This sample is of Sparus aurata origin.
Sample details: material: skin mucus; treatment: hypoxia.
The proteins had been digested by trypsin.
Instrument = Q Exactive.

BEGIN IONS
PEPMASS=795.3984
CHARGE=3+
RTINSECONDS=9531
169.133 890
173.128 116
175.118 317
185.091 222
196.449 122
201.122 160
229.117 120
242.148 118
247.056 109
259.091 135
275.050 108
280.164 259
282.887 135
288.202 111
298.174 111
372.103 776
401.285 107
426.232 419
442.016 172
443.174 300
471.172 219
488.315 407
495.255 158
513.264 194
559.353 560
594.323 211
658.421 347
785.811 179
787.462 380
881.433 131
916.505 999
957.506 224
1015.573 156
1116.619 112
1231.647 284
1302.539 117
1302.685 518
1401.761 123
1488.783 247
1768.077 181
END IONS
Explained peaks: SI-CO internal 173.128; y1 175.118; PS internal 185.091; SI internal 201.122; VE internal 229.117; IQ internal 242.148; a2 247.056; EE internal 259.091; b2 275.050; PSI-H2O internal 280.164; y2 288.202; PSI internal 298.174; b3 372.103; y3 401.285; PSIQ internal 426.232; a4 443.174; b4 471.172; y4 488.315; PSIQS internal 513.264; y5 559.353; y6 658.421; y7 787.462; y8 916.505; y18^2+ 957.506; y9 1015.573; y10 1116.619; y11 1231.647; y12 1302.685; y13 1401.761; y14 1488.783
Peptide call: C[Pyro-carbamidomethyl]MPVPSIQSVADTVEEVASLLR
ID confidence: 75%
Other candidates: other 25%